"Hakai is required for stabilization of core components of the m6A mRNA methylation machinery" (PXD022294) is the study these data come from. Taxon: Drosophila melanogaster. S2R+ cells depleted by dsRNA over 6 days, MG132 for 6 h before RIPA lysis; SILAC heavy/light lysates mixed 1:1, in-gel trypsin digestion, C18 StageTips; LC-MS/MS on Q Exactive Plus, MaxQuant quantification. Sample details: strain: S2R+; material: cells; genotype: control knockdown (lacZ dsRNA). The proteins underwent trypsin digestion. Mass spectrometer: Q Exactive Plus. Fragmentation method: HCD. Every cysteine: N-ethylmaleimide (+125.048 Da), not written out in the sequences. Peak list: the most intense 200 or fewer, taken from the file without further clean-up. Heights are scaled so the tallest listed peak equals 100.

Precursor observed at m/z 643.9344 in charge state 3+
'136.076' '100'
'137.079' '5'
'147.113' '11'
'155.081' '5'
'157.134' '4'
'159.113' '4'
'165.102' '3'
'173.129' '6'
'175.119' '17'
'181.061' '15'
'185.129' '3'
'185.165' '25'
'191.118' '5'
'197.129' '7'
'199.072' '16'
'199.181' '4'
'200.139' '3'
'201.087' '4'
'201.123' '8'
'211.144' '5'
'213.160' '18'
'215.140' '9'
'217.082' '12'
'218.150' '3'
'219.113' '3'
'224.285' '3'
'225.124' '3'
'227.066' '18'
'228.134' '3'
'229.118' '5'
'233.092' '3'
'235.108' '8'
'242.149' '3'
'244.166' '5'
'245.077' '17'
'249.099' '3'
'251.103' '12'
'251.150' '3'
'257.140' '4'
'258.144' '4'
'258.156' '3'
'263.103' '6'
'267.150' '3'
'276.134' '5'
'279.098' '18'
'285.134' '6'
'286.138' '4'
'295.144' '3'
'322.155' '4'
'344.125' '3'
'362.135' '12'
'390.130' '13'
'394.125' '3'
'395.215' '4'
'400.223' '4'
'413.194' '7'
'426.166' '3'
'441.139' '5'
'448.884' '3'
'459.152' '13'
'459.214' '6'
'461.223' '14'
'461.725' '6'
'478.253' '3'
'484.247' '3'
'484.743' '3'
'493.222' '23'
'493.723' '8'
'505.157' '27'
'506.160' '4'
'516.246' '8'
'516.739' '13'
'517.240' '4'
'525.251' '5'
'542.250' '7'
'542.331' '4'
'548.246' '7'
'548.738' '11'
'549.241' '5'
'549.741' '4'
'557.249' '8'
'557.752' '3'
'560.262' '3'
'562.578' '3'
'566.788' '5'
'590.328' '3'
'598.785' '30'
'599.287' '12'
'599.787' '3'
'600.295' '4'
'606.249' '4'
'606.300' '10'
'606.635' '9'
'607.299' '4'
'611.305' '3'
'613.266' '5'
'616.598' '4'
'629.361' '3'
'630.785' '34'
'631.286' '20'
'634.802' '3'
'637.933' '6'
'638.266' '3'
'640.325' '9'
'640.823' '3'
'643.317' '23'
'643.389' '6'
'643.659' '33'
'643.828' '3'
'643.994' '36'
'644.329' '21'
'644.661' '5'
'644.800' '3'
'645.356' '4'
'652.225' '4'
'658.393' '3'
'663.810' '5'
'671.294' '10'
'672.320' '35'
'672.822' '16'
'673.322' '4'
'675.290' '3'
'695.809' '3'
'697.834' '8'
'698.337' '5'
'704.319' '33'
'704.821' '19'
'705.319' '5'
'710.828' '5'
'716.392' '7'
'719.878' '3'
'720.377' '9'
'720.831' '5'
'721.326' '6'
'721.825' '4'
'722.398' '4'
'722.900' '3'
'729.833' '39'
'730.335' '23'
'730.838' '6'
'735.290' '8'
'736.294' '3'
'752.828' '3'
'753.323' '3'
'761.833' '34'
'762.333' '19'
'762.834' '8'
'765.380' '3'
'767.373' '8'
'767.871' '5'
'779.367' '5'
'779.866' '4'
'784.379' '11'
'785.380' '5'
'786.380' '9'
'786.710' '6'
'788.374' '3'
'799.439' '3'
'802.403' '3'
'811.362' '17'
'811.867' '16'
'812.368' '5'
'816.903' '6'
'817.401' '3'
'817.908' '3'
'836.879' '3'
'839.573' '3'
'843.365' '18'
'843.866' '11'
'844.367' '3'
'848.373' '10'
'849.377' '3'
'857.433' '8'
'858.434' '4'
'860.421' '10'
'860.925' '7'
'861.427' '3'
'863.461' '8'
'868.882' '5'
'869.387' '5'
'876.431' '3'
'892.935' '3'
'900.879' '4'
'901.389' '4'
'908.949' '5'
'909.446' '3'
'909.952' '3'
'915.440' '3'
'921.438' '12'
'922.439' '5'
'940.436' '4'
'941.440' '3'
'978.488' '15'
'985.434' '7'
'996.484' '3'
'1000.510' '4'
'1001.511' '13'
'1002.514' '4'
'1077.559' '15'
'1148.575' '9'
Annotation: 175.119 [y1], 322.155 [y2], 459.214 [y3], 606.249 [y4], 735.290 [y5], 848.373 [y6], 985.434 [y7], 493.222 [y7 2+], 557.249 [y8 2+], 630.785 [y9 2+], 704.319 [y10 2+], 761.833 [y11 2+], 843.365 [y12 2+], 562.578 [y12 3+], 900.879 [y13 2+], 245.077 [b2], 258.156 [y2-CH4SO], 395.215 [y3-CH4SO], 542.250 [y4-CH4SO], 671.294 [y5-CH4SO], 784.379 [y6-CH4SO], 921.438 [y7-CH4SO], 461.223 [y7-CH4SO 2+], 525.251 [y8-CH4SO 2+], 548.246 [y8-H2O 2+], 548.738 [y8-NH3 2+], 598.785 [y9-CH4SO 2+], 672.320 [y10-CH4SO 2+], 695.809 [y10-NH3 2+], 729.833 [y11-CH4SO 2+], 752.828 [y11-H2O 2+], 811.362 [y12-CH4SO 2+], 868.882 [y13-CH4SO 2+], 227.066 [b2-H2O], 390.130 [b3-H2O], 505.157 [b4-H2O], 652.225 [b5-H2O], 217.082 [a2], 637.933 [prec-H2O 3+], 394.125 [internal DYD], 413.194 [internal FQH], 426.166 [internal YDF], 560.262 [internal FFQH], 136.076 [immonium Y], 137.079 [immonium Y iso1], 461.725 [y7-CH4SO 2+ iso1], 493.723 [y7 2+ iso1], 506.160 [b4-H2O iso1], 549.241 [y8-NH3 2+ iso1], 549.741 [y8-NH3 2+ iso2], 557.752 [y8 2+ iso1], 599.287 [y9-CH4SO 2+ iso1], 599.787 [y9-CH4SO 2+ iso2], 631.286 [y9 2+ iso1], 638.266 [prec-H2O 3+ iso1], 672.822 [y10-CH4SO 2+ iso1], 673.322 [y10-CH4SO 2+ iso2], 704.821 [y10 2+ iso1], 705.319 [y10 2+ iso2], 730.335 [y11-CH4SO 2+ iso1], 730.838 [y11-CH4SO 2+ iso2], 736.294 [y5 iso1], 753.323 [y11-H2O 2+ iso1], 762.333 [y11 2+ iso1], 762.834 [y11 2+ iso2], 785.380 [y6-CH4SO iso1], 811.867 [y12-CH4SO 2+ iso1], 812.368 [y12-CH4SO 2+ iso2], 843.866 [y12 2+ iso1], 844.367 [y12 2+ iso2], 849.377 [y6 iso1], 869.387 [y13-CH4SO 2+ iso1], 901.389 [y13 2+ iso1], 922.439 [y7-CH4SO iso1]
Assignment: EDYDFFQHLEM[+15.9949]HM[+15.9949]R [very high]
Modified residues: oxidation on M11 and oxidation on M13
Calculated monoisotopic mass: 1928.7822 Da
Precursor mass error: -0.4 ppm
Explained intensity: 52%
Bonds covered: 13 of 13
Measured neutral mass: 1928.781 Da
Order taken from the database: none